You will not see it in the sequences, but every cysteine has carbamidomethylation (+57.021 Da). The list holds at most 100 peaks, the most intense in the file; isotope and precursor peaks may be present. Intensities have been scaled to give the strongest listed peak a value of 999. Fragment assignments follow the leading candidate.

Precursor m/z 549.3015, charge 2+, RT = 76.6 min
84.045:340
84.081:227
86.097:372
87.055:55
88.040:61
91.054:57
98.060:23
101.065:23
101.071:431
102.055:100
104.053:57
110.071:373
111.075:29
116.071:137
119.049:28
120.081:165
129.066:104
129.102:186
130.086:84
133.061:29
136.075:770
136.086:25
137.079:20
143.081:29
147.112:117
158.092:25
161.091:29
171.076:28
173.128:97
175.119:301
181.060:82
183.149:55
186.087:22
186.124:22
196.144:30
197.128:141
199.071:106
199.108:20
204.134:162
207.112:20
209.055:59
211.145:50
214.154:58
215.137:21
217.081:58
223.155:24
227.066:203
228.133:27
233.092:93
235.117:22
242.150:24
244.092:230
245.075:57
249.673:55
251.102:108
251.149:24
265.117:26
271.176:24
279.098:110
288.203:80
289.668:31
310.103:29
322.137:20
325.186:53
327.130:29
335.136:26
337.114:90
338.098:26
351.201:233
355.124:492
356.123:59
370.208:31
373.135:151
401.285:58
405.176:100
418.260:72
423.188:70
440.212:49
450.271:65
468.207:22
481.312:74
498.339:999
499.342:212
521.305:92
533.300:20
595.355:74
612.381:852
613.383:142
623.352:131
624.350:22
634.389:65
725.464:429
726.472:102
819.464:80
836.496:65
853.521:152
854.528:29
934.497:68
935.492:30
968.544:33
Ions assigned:
m/z 175.119: y1
m/z 288.203: y2
m/z 401.285: y3
m/z 498.339: y4
m/z 249.673: y4^2
m/z 612.381: y5
m/z 725.464: y6
m/z 853.521: y7
m/z 968.544: y8
m/z 245.075: b2
m/z 373.135: b3
m/z 158.092: y1-17
m/z 271.176: y2-17
m/z 481.312: y4-17
m/z 595.355: y5-17
m/z 836.496: y7-17
m/z 227.066: b2-18
m/z 355.124: b3-18
m/z 468.207: b4-18
m/z 102.055: a1
m/z 217.081: a2
m/z 183.149: PL-28 internal
m/z 211.145: PL internal
m/z 214.154: QI-28 internal
m/z 228.133: IN internal
m/z 242.150: QI internal
m/z 244.092: DQ internal
m/z 325.186: INP internal
m/z 84.045: immonium E-18
m/z 86.097: immonium L/I
m/z 87.055: immonium N
m/z 88.040: immonium D
m/z 101.071: immonium Q
m/z 499.342: y4 iso1
m/z 613.383: y5 iso1
m/z 726.472: y6 iso1
m/z 854.528: y7 iso1
Likeliest peptide: EDQINPLLR, high, 99%
Mods: none
Formula: C47H80N14O16
Intensity explained: 56%
Backbone bonds with an ion: 8 of 8
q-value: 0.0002
Protein's organism: Mytilus edulis
Precursor neutral mass: 1096.588 Da

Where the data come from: The sample derives from Mytilus edulis. Recorded for this sample: material: digestive gland mitochondria; extract: phosphoprotein enrichment; treatment: hypoxia-reoxygenation (10 min anoxia, 15 min reoxygenation). Cleaved with trypsin. Recorded on Q Exactive.